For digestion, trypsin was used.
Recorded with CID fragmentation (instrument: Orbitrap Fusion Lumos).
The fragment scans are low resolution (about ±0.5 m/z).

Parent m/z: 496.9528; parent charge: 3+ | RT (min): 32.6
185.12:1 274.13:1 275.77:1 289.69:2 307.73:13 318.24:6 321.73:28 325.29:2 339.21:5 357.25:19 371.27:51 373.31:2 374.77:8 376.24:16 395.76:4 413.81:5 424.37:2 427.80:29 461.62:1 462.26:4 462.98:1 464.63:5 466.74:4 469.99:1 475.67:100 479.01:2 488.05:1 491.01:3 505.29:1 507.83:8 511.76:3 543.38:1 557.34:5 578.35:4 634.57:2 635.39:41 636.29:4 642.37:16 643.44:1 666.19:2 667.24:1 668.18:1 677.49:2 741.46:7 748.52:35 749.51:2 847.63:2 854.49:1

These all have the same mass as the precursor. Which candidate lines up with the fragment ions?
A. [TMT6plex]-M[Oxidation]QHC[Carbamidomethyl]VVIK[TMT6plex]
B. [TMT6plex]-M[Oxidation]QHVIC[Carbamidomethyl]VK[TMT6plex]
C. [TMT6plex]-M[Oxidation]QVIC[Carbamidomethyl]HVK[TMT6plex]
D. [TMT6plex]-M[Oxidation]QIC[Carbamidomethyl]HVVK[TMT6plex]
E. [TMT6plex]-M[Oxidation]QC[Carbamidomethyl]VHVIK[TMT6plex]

Answer: B
b and y ions matched: 7 for A, 17 for B, 5 for C, 5 for D and 3 for E.

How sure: 99%
Explained peaks: y3(2+) = 318.24, b3(2+) = 321.73, b4(2+) = 371.27, y4(2+) = 374.77, y1 = 376.24, b5(2+) = 427.80, prec-18(3+) = 491.01, b6(2+) = 507.83, y3 = 635.39, y3 M+1 = 636.29, b3 = 642.37, b3 M+1 = 643.44, b4 = 741.46, y4 = 748.52, y4 M+1 = 749.51, b5 = 854.49